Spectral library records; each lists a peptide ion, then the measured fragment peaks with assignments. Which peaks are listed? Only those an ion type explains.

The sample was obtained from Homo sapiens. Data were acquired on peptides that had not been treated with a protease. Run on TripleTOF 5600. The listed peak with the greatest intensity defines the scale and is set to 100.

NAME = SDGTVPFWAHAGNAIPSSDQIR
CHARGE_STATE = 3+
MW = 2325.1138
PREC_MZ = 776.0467
120.080 <9> imm F,
203.066 <15> b2,
343.122 <36> b4-H2O,
361.139 <9> b4,
416.261 <19> y3,
431.207 <9> internal PFW,
442.187 <23> b5-H2O,
639.306 <13> internal PFWAH,
705.358 <8> y6,
710.347 <9> y14-NH3^2,
802.410 <100> y7,
915.483 <10> y8,
986.517 <8> y9,
1157.591 <14> y11,
1228.631 <11> y12,
1365.691 <9> y13,
1866.959 <51> y17
Estimated confidence: 99%

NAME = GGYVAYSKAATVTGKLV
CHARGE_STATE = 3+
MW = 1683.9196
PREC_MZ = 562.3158
136.075 <100> imm Y,
186.124 <20> internal GK,
216.134 <13> internal SK,
250.117 <11> a3,
263.139 <11> internal YV,
278.112 <87> b3,
287.173 <22> internal SKA,
349.185 <19> a4,
377.183 <28> b4,
400.257 <20> internal TGKL,
416.292 <21> y4,
420.223 <17> a5,
448.221 <15> b5,
499.332 <8> y5-H2O,
517.333 <60> y5,
556.315 <14> p-H2O^3,
611.285 <10> b6,
616.402 <11> y6,
646.377 <8> y13-NH3^2,
717.445 <20> y7,
788.488 <9> y8,
859.519 <10> y9,
897.457 <16> b9,
968.490 <16> b10,
1051.538 <11> b11-H2O,
1069.539 <14> b11,
1237.705 <18> y12,
1290.753 <26> y13-H2O,
1308.747 <23> y13,
1407.835 <27> y14,
1567.851 <13> b16
Estimated confidence: 99%

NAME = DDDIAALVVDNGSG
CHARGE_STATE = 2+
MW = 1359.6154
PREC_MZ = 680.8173
203.065 <31> a2,
231.059 <70> b2,
334.134 <21> y4,
346.090 <100> b3,
371.195 <21> internal DIAA,
459.173 <28> b4,
512.198 <23> b5-H2O,
530.206 <31> b5,
530.224 <70> y6-H2O,
548.226 <28> y6,
583.240 <35> b6-H2O,
601.255 <88> b6,
647.300 <37> y7,
714.336 <44> b7,
813.411 <46> b8
Estimated confidence: 99%